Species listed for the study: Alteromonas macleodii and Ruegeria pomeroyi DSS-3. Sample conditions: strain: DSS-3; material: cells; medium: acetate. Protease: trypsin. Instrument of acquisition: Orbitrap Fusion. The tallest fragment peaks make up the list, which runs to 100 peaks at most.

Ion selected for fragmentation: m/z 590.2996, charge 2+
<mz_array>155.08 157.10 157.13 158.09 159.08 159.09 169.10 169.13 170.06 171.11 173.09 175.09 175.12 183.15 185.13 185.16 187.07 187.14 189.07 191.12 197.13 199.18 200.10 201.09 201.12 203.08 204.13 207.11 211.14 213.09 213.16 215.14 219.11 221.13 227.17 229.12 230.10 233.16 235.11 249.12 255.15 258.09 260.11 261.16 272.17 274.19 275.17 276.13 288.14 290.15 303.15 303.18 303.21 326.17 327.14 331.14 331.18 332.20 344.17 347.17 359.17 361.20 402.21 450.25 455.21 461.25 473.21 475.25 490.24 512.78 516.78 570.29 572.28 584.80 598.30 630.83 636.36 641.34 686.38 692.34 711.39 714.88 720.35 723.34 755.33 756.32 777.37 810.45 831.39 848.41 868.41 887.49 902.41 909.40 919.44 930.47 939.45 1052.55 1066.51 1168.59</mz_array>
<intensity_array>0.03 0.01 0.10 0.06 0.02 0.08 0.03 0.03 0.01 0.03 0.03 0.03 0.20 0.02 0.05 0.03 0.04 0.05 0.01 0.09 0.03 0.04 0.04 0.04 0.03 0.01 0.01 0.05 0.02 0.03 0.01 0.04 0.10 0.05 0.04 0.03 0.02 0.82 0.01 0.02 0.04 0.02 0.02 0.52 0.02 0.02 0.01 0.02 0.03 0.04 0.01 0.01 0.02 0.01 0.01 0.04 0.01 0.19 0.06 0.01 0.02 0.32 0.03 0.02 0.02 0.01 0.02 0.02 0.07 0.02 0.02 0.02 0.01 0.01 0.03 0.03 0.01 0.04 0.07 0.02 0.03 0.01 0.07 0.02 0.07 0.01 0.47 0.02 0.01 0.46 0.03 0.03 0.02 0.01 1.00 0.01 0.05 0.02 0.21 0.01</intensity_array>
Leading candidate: IFAAGMVEWR [confident, 99%]
Molecular formula: C55H82N14O13S; Share of listed intensity explained: 73%; Source protein: Tol-Pal system protein TolQ (tolQ, Q5LNU1); Position in protein: 90-99; Organism: Ruegeria pomeroyi; Residues the ladder does not order: M6-V7
Labelled peaks: 175.12 is y1, 361.20 is y2, 490.24 is y3, 720.35 is y5, 777.37 is y6, 848.41 is y7, 919.44 is y8, 1066.51 is y9, 261.16 is b2, 332.20 is b3, 158.09 is y1-NH3, 344.17 is y2-NH3, 473.21 is y3-NH3, 572.28 is y4-NH3, 902.41 is y8-NH3, 233.16 is a2, 189.07 is int(GM), 191.12 is int(FA-CO), 200.10 is int(AAG), 201.12 is int(VE-CO), 219.11 is int(FA), 229.12 is int(VE), 260.11 is int(AGM), 288.14 is int(GMV), 290.15 is int(FAA), 331.14 is int(AAGM), 347.17 is int(FAAG), 359.17 is int(AGMV), 159.09 is W immonium